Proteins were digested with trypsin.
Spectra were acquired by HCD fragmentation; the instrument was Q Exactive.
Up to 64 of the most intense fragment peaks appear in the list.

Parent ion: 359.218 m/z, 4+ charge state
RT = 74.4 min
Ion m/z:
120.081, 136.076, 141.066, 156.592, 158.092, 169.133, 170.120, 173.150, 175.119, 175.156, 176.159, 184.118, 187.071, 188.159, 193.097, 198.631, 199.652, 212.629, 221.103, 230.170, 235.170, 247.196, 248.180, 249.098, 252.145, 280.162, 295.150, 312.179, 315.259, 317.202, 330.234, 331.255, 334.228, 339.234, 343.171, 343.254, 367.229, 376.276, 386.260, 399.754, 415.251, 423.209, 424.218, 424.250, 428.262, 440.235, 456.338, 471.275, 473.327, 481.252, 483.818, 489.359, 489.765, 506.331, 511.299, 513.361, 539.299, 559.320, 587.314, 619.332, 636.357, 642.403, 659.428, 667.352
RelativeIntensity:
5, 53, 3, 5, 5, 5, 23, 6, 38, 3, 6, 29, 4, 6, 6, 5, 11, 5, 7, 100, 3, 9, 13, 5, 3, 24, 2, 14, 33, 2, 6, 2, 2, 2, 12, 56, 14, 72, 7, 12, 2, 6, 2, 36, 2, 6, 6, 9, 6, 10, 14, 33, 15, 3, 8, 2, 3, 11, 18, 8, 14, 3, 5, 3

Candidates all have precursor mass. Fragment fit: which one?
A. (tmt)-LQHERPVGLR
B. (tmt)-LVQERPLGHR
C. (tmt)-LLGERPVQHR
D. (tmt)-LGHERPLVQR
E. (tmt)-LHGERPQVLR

C.

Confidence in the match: 99%
Assignments: {"175.119": "y1", "312.179": "y2", "156.592": "y2^2", "440.235": "y3", "539.299": "y4", "636.357": "y5", "489.765": "y8^2", "343.254": "b1", "456.338": "b2", "513.361": "b3", "642.403": "b4", "399.754": "b5^2", "158.092": "y1-NH3", "295.150": "y2-NH3", "423.209": "y3-NH3", "619.332": "y5-NH3", "481.252": "y8-NH3^2", "315.259": "a1", "343.171": "int. GER", "230.170": "cleaved tag"}